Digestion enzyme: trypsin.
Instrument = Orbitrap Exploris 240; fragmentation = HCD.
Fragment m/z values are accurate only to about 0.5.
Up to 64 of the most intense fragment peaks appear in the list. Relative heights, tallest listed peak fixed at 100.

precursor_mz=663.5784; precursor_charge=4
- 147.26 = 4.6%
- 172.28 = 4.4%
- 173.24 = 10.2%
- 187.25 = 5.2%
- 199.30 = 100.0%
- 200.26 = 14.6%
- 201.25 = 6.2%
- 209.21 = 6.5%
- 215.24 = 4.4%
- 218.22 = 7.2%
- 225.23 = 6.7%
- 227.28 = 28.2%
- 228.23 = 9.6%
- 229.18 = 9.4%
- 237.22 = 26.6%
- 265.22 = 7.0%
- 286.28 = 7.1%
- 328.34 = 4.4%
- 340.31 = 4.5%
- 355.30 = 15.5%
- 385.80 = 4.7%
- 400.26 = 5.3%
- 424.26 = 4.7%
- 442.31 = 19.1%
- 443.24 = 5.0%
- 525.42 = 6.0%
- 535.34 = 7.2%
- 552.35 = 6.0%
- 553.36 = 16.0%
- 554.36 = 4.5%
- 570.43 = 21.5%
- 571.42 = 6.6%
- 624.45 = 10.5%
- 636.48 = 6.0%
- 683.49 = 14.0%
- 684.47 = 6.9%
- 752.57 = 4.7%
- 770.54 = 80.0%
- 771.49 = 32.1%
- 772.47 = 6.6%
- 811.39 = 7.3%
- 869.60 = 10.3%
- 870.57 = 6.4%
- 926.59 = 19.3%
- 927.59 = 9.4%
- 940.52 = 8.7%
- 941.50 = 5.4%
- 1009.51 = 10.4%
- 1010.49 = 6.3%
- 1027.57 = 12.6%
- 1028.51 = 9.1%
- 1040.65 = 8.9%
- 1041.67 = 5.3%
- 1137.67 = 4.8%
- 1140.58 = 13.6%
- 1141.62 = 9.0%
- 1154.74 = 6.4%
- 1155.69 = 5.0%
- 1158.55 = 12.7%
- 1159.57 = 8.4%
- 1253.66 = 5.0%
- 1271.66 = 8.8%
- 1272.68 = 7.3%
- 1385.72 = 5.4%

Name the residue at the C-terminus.
K, lysine.

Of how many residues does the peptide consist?
Length: 23 residues.

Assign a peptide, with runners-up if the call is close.
LITYFDHFESMLNNGVSIQSHAK
Confidence: confident, 99%
Also possible: none

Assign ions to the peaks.
mz,ion
199.30,a2+
770.54,y7+
771.49,y7+ 13C
227.28,b2+
570.43,y5+
926.59,y9+
442.31,y4+
553.36,y5-NH3+
355.30,y3+
683.49,y6+
869.60,y8+
927.59,y9+ 13C
1040.65,y10+
218.22,y2+
684.47,y6+ 13C
571.42,y5+ 13C
209.21,b2-H2O+
1154.74,y11+
870.57,y8+ 13C
552.35,y5-H2O+
1253.66,b10+
443.24,y4+ 13C
1155.69,y11+ 13C
1137.67,y11-NH3+
752.57,y7-H2O+
424.26,y4-H2O+
147.26,y1+
554.36,y5-NH3+ 13C
328.34,b3+

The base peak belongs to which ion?
m/z 199.30 corresponds to a2+, i.e. the first 2 residues (LI), charge 1+, minus CO.

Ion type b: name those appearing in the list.
b2, b3 and b10.